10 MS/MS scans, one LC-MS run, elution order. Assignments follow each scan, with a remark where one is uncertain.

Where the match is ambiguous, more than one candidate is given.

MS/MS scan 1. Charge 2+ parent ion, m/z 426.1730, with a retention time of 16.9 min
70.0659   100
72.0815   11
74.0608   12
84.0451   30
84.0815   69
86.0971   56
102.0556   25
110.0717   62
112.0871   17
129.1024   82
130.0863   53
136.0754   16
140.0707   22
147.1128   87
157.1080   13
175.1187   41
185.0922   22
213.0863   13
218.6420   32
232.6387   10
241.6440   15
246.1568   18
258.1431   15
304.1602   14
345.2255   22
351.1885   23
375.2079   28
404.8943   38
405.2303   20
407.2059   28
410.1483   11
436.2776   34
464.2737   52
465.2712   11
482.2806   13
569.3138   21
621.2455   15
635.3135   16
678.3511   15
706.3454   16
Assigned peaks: none
Candidates, best first: unknown
Several fragments fit a peptide of similar m/z: RHGIPM(ox)SHVAR [z=3] - y1 175.12, y2 246.16, y3 345.23, b3 351.19, b4 464.27, y4 482.28, y5 569.31

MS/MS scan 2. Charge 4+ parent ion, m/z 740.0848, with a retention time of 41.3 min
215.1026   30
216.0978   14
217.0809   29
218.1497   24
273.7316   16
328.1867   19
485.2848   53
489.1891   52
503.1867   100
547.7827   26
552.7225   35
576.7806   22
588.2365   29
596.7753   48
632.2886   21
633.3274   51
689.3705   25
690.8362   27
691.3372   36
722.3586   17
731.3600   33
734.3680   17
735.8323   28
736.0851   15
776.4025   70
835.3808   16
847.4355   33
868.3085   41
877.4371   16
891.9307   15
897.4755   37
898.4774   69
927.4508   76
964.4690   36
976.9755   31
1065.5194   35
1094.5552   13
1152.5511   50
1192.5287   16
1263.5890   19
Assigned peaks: none
Candidates, best first: no confident match
Several fragments fit a peptide of similar m/z: VDLSTSTDWKEAK [z=2] - b2 215.10, y2 218.15, b3 328.19, y7 877.44, y8 964.47, y9 1065.52, y10 1152.55

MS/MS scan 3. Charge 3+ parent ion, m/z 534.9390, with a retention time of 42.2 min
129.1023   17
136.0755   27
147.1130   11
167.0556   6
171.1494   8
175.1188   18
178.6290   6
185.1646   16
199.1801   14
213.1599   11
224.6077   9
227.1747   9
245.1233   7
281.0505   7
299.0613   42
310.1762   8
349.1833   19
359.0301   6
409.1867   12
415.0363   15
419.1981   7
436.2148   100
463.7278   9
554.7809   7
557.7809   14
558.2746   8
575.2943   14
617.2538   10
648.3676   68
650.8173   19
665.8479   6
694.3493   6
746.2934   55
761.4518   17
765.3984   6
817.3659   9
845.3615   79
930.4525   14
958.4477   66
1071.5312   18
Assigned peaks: none
Candidates, best first: not identified

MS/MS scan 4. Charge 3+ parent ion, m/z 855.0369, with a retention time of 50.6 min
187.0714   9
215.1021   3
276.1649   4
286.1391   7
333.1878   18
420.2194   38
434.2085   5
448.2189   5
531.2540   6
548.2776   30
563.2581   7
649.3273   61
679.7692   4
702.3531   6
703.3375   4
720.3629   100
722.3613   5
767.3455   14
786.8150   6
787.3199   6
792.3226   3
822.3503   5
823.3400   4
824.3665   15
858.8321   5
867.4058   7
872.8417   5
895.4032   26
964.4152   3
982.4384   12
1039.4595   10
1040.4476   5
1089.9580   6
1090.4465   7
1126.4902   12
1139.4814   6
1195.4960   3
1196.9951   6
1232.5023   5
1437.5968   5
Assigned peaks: none
Candidates, best first: unassigned

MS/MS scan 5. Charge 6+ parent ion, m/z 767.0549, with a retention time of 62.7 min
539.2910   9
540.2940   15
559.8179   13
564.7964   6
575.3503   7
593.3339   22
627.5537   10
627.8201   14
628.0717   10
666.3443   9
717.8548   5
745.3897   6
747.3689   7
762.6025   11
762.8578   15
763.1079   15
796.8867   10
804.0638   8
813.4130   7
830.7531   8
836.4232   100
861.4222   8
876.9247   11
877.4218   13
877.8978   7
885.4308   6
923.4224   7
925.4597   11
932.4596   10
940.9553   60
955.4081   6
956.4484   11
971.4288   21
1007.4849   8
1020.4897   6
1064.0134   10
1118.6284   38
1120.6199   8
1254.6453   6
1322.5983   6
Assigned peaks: none
Candidates, best first: no peptide assigned

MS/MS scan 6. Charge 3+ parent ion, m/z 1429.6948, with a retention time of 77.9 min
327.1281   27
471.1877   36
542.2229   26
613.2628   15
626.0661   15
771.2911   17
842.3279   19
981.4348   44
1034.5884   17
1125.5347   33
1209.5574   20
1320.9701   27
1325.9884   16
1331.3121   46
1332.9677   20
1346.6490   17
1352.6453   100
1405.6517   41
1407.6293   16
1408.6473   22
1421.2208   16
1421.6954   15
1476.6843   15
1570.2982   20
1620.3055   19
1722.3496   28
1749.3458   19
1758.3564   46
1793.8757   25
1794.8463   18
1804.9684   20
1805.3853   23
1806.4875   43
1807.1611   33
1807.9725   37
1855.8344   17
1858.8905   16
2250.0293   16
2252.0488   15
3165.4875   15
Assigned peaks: none
Candidates, best first: not identified

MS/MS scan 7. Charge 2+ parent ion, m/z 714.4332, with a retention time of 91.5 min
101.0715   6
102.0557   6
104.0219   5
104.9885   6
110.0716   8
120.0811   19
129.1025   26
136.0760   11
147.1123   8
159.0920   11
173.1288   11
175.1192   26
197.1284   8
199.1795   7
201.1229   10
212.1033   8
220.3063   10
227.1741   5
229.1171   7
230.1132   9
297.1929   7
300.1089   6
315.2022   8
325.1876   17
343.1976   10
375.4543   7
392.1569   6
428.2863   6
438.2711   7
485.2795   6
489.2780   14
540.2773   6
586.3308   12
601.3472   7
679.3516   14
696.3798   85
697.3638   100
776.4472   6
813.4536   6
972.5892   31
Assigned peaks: [(147.11, "y1 +K"), (438.27, "y7^2"), (972.59, "y8 +P"), (230.11, "b3 +AGT"), (343.20, "b4 +L"), (129.10, "y1-H2O"), (212.10, "b3-H2O"), (325.19, "b4-H2O"), (101.07, "a2"), (315.20, "a4"), (120.08, "Imm-F")]
Candidates, best first:
  AGTLLPVIQFLQK (prob. 85%)
  other (prob. 15%)
Chemical formula: C68H114N16O17
Bond coverage: 5 of 12

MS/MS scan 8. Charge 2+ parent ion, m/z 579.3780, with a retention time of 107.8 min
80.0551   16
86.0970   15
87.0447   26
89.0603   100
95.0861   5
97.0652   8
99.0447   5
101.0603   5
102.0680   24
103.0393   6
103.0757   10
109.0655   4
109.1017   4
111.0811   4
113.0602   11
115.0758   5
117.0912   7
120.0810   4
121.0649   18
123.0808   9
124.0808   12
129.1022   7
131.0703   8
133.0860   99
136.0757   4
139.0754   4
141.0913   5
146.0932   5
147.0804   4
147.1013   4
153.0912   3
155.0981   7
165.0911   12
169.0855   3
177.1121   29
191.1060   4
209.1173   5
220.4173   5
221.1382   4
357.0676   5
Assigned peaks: none
Candidates, best first: none found

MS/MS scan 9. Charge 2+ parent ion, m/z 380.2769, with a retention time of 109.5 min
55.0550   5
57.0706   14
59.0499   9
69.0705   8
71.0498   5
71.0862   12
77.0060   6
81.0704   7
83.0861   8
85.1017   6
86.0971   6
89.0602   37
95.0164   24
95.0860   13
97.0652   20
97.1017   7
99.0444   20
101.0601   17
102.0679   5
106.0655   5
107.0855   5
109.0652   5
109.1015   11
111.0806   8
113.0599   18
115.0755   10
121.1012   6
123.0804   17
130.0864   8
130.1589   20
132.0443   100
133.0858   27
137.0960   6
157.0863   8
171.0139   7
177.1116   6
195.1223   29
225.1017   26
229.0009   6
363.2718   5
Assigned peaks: none
Candidates, best first: not identified

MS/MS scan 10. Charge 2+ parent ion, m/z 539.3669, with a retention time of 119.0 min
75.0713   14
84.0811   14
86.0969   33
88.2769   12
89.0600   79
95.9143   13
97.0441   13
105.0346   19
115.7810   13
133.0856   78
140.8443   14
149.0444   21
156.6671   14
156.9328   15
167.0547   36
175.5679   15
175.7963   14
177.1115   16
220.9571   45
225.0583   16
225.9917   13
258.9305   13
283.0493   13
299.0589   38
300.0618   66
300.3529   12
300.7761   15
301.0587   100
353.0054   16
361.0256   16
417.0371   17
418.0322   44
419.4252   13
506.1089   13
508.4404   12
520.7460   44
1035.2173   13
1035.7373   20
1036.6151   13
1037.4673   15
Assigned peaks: none
Candidates, best first: no reliable match

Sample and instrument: The sample was prepared from Homo sapiens. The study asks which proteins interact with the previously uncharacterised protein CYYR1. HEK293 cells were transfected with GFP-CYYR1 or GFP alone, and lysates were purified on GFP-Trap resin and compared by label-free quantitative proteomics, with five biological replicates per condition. Conditions of this sample: strain: HEK293; material: cell lysate; extract: GFP-Trap affinity pull-down. The protein sample was treated with trypsin for digestion. Instrument: Q Exactive HF-X; fragmentation: HCD.